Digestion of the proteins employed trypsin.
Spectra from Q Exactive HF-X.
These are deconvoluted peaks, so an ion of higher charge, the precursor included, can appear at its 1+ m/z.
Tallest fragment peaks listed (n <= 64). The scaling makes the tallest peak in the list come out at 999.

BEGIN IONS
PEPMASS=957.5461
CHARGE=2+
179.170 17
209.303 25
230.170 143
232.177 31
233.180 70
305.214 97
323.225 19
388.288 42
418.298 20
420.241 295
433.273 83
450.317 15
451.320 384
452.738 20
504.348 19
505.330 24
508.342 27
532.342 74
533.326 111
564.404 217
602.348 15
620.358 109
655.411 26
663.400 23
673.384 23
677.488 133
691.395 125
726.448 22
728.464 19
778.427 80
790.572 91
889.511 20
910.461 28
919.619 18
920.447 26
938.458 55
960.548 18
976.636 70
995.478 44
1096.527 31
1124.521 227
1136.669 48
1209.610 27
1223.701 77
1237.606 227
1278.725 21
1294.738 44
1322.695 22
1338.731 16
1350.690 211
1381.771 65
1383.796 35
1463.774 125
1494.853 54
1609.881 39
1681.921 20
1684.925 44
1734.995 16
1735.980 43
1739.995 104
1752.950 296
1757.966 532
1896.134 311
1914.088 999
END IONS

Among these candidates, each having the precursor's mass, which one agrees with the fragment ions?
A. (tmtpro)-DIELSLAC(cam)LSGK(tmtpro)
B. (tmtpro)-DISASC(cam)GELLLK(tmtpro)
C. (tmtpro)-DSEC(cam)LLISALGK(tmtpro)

Option B: (tmtpro)-DISASC(cam)GELLLK(tmtpro).

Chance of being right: 99%
Fragment matches: 451.320 y1; 564.404 y2; 677.488 y3; 790.572 y4; 919.619 y5; 976.636 y6; 1136.669 y7; 1223.701 y8; 1294.738 y9; 1381.771 y10; 1494.853 y11; 420.241 b1; 533.326 b2; 620.358 b3; 691.395 b4; 778.427 b5; 938.458 b6; 995.478 b7; 1124.521 b8; 1237.606 b9; 1350.690 b10; 1463.774 b11; 602.348 b3-H2O; 673.384 b4-H2O; 920.447 b6-H2O; 505.330 a2; 663.400 a4; 910.461 a6; 1096.527 a8; 1209.610 a9; 1322.695 a10; 1914.088 precursor; 305.214 whole tag